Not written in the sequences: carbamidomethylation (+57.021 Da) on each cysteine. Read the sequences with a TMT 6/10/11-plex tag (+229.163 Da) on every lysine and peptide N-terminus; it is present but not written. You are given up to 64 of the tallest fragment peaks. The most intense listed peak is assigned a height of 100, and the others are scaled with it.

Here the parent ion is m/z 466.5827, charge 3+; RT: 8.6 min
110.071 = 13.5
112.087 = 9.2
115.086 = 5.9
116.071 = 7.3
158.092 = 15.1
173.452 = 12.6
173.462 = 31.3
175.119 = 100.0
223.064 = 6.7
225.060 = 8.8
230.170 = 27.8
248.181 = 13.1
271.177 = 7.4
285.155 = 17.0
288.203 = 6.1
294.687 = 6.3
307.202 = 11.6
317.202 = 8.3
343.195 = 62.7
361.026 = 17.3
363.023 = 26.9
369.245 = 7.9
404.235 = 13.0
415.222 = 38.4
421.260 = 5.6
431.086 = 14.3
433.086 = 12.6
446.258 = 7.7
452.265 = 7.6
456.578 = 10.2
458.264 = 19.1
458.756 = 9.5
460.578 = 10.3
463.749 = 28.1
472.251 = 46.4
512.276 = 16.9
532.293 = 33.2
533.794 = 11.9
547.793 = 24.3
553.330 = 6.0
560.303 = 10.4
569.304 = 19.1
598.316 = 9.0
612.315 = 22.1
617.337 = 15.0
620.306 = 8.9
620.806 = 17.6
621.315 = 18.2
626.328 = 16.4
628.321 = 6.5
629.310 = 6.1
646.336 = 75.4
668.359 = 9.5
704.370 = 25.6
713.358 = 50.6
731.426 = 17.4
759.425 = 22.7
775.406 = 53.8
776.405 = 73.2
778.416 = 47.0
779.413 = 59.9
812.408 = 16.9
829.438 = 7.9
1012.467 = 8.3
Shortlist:
1) RPSDSGPPAER (prob. 99%)
Modified residues: only the fixed ones
Calculated mass: 1396.7262 Da
Precursor error: +0.1 ppm
Matched intensity: 41%
Bonds covered: 8 of 10
Source protein: Rhotekin (RTKN, Q9BST9)
Species: Homo sapiens
Measured neutral mass: 1396.726 Da
Order not fixed by the main ion series: P2-D4
Peak labels: 112.087 (immonium R-NH3), 158.092 (y1-NH3), 175.119 (y1), 230.170 (intact tag), 285.155 (y5²⁺), 343.195 (b4²⁺), 415.222 (b6²⁺), 460.578 (precursor-H2O³⁺), 463.749 (b7²⁺), 472.251 (y4), 512.276 (b8²⁺), 547.793 (b9²⁺), 553.330 (b3-NH3), 569.304 (y5), 612.315 (b10²⁺), 626.328 (y6), 668.359 (b4-NH3), 713.358 (y7), 812.408 (b6-NH3), 829.438 (b6), 1012.467 (y10)

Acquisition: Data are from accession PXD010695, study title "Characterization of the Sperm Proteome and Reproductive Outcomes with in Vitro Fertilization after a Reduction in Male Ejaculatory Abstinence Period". Source species: Homo sapiens. Digested with trypsin. The measurements used Orbitrap Fusion as the mass spectrometer and HCD for fragmentation.